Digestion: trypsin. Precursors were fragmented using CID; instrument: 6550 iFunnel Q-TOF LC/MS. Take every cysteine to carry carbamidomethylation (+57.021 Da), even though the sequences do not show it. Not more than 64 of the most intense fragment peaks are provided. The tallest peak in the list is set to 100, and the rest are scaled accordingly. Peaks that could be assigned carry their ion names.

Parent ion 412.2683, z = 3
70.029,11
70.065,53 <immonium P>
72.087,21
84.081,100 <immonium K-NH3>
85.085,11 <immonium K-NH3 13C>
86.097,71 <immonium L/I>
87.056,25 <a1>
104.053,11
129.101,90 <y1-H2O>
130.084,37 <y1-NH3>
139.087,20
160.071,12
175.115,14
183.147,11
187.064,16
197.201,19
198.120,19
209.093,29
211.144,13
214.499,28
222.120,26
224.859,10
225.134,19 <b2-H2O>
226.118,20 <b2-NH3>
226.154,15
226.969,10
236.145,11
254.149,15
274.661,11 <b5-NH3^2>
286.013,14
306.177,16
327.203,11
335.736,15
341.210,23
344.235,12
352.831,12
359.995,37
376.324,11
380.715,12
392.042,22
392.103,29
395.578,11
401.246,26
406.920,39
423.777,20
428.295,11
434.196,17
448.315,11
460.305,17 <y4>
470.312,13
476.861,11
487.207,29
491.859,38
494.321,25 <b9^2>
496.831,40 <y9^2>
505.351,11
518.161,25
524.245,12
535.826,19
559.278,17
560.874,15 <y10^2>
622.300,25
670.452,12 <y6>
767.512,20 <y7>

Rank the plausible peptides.
1. NKPKPPIVITK, probability 99%

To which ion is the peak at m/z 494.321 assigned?
At m/z 494.321 the ion is b9^2, which denotes the first 9 residues (NKPKPPIVI), charge 2+.

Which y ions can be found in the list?
y4, y6, y7, y9 and y10.